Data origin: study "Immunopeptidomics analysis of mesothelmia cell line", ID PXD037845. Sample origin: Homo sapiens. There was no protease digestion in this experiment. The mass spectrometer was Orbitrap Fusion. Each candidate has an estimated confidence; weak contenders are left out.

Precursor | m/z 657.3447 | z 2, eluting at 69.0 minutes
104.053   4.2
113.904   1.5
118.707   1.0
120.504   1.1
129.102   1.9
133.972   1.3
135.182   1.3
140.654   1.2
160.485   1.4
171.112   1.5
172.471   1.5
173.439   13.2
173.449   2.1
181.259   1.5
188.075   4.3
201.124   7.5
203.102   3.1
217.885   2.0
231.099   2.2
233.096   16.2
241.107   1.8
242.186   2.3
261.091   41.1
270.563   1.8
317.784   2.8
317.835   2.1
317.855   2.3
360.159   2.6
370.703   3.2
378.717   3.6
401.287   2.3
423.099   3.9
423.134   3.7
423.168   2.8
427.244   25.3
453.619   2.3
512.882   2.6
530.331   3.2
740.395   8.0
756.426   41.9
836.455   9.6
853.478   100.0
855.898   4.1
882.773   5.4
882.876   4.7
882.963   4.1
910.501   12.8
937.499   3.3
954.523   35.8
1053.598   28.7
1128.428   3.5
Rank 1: MEVTPPEELRL
How sure: 99%
Lower-ranked matches: nothing close
Mods: none | Elemental formula: C57H96N14O19S | Precursor mass error: +3.9 ppm | Share of listed intensity explained: 74%
Fragment annotation: 104.053: M immonium, 201.124: internal-VT, 233.096: a2+, 261.091: b2+, 360.159: b3+, 378.717: y6++, 401.287: y3+, 427.244: y7++, 530.331: y4+, 756.426: y6+, 836.455: y7-NH3+, 853.478: y7+, 937.499: y8-NH3+, 954.523: y8+, 1053.598: y9+